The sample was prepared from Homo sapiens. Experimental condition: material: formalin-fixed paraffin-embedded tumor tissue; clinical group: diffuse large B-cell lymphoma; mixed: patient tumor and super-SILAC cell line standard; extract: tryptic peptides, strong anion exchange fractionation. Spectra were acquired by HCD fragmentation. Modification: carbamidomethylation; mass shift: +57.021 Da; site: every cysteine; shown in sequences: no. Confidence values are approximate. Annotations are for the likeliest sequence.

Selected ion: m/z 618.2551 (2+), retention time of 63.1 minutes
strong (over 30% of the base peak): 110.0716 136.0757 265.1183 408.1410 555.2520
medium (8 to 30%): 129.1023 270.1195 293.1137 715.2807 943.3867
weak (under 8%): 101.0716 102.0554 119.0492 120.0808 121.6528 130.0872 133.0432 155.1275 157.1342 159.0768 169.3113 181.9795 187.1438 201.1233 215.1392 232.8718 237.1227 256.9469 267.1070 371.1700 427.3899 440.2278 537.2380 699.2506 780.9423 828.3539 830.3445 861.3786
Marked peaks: 270.1195 [y2], 371.1700 [y3], 555.2520 [y5], 715.2807 [y6], 828.3539 [y7], 943.3867 [y8], 293.1137 [b2], 408.1410 [b3], 537.2380 [y5-H2O], 265.1183 [a2], 102.0554 [immonium E], 110.0716 [immonium H], 133.0432 [immonium C(cam)], 136.0757 [immonium Y]
Peptide: YEDICPSTHN (prob. 0.99)
Mods: only the fixed ones
Calculated mass: 1234.4925 Da
Mass error: +2.6 ppm
Explained intensity: 75%
Backbone bonds with an ion: 6 of 9
Residues the ladder does not order: Y1-E2, P6-S7, H9-N10